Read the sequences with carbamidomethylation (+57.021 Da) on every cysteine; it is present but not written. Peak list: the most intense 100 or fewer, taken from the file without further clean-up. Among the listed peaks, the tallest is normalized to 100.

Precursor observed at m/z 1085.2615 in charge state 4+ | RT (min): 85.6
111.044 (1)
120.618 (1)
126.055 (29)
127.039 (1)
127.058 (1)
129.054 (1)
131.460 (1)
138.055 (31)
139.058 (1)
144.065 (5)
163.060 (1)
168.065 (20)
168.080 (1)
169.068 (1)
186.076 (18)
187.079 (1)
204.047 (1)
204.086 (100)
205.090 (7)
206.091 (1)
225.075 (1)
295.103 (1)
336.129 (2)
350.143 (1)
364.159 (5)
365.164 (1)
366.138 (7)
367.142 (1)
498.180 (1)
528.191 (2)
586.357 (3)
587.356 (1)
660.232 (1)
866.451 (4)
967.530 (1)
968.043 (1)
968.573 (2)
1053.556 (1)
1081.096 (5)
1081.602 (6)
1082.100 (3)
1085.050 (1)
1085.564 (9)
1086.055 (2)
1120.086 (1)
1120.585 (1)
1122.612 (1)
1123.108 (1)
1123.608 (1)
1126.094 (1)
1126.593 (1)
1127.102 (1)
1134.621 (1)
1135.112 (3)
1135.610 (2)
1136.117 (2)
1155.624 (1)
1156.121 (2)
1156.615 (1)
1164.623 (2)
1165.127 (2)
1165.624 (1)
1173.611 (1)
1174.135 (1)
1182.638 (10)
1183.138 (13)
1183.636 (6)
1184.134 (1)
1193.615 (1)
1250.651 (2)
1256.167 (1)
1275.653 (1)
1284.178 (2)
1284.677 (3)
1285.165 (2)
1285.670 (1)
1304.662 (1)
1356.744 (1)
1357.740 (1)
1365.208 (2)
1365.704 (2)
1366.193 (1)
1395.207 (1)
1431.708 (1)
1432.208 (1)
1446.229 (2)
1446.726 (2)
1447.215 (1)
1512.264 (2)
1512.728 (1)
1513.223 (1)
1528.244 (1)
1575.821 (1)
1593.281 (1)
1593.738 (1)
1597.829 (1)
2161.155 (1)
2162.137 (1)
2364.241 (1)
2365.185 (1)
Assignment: unassigned

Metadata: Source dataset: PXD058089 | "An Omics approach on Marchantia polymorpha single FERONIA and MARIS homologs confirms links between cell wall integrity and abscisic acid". Species of origin: Marchantia polymorpha. Sample conditions: run type: fraction series; material: thallus with rhizoids; pooled conditions: Tak-1, Tak-2, Mpfer-1, Mpmri-1; extract: strong cation exchange fractionation; fraction: SCX fraction 6. The digesting enzyme was trypsin. Recorded with HCD fragmentation (instrument: Q Exactive Plus).